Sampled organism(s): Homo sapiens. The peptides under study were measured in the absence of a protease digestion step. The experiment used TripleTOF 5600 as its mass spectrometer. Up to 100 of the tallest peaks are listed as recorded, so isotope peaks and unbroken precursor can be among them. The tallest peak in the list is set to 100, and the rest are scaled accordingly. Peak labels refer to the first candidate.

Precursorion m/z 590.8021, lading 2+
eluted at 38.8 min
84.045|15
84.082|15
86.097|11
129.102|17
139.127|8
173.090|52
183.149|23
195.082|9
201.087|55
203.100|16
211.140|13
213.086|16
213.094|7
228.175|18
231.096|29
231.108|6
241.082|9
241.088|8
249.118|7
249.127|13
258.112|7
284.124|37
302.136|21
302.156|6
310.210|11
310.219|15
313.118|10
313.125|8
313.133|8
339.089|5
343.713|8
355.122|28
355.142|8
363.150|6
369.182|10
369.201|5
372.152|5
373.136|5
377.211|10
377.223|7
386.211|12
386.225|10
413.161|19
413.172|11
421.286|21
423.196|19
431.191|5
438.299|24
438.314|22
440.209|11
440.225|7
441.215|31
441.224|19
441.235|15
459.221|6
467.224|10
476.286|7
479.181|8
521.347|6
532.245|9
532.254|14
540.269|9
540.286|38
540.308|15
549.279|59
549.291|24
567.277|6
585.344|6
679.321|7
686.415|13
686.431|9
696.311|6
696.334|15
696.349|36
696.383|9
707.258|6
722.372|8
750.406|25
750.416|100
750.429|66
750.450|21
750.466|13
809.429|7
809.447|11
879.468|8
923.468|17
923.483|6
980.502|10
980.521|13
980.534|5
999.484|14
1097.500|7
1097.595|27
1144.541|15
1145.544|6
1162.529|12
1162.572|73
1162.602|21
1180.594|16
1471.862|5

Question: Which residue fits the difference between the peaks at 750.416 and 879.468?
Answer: The interval measures 129.052 and matches glutamate (E), residue mass 129.043.

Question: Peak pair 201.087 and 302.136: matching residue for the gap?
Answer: Observed difference: 101.049. Matching residue: threonine (T). Residue mass: 101.048.

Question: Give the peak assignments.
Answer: 84.045 -> Imm-E-18, 84.082 -> Imm-K-17, 86.097 -> Imm-L/I, 173.090 -> a2, 201.087 -> b2, 284.124 -> b3-18, 302.136 -> b3, 313.125 -> y2, 413.172 -> b4-18, 441.215 -> y3, 441.235 -> internal TEPI, 476.286 -> y4-64, 540.286 -> y4, 585.344 -> internal PIVKM[Oxidation], 722.372 -> b7-18, 750.416 -> y6, 879.468 -> y7, 980.521 -> y8, 1180.594 -> precursor

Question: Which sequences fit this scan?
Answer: AETEPIVKM[Oxidation]F
Confidence in the match: 0.99

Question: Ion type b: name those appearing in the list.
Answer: b2 and b3.